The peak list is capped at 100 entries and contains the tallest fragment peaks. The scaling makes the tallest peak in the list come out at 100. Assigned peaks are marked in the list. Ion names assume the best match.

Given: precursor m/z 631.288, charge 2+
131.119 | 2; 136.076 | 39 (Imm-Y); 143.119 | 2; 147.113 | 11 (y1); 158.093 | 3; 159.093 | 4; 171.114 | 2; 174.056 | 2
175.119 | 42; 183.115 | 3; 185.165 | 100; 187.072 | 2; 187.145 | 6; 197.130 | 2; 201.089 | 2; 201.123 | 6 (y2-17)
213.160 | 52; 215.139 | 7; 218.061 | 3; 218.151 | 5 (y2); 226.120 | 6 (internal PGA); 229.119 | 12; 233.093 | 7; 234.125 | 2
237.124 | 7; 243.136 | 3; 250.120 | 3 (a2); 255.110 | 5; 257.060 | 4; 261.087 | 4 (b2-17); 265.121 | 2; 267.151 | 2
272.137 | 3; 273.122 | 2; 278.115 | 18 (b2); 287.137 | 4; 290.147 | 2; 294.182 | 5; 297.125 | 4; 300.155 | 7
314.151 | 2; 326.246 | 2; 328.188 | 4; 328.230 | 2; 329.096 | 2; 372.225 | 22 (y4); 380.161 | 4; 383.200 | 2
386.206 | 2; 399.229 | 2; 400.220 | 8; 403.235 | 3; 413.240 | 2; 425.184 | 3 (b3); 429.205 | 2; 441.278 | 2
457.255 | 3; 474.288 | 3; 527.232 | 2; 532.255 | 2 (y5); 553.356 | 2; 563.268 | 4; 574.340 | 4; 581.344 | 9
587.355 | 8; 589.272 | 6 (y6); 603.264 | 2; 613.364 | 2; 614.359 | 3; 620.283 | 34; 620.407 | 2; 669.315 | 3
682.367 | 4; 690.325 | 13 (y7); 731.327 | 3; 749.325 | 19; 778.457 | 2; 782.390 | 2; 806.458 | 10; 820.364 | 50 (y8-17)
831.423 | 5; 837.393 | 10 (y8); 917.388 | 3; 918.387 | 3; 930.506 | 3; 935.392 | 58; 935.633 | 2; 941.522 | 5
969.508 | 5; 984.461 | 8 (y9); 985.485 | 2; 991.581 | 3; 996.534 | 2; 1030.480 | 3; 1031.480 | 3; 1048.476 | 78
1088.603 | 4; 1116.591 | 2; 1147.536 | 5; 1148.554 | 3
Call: YNFFTGC(+57.02)PGAK
Match confidence: 0.99
Other possibilities: -
Mods: carbamidomethylation on C7
Elemental formula: C58H80N14O16S
Monoisotopic mass: 1260.5597 Da
Explained intensity: 24%
Organism: Bombyx mori
Measured neutral mass: 1260.561 Da

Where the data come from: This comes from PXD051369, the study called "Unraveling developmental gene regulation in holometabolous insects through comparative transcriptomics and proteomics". The sample material stems from Bombyx mori. Sample conditions: material: whole animal; time: pupa, day 3 post-pupation; stage: pupa. Digestion was done with trypsin. Tandem mass spectra were obtained on Orbitrap Exploris 480 by means of HCD fragmentation.